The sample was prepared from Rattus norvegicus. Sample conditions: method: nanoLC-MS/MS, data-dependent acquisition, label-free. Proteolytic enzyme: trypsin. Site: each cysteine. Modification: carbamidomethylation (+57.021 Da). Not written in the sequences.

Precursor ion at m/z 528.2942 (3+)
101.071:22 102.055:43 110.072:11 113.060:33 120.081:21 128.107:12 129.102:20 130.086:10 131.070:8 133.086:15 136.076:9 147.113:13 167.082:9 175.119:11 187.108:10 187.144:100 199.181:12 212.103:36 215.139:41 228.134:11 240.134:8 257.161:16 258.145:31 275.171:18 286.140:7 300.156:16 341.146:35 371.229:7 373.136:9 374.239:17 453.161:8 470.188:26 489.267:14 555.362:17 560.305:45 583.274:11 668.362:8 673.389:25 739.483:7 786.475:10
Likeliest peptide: TILPNEELIADVQK
Est. probability: 0.99
Formula: C70H119N17O24 | Theoretical neutral mass: 1581.8614 Da | Precursor mass error: -0.4 ppm | Matched intensity: 75% | Bonds covered: 9 of 13 | Observed mass: 1581.861 Da | Cleavage: one end was not made by the enzyme | Order not fixed by the main ion series: T1-I2, L3-E6
Ions assigned: y1 147.113, y2 275.171, y3 374.239, y4 489.267, y5 560.305, y6 673.389, y7 786.475, b2 215.139, b6 668.362, y1-H2O 129.102, y1-NH3 130.086, y2-H2O 257.161, y2-NH3 258.145, a2 187.144, int. PN 212.103, int. VQ 228.134, int. ADV 286.140, int. IAD 300.156, int. PNE 341.146, int. NEE 373.136, int. PNEE 470.188, int. PNEEL 583.274, immonium Q 101.071, immonium E 102.055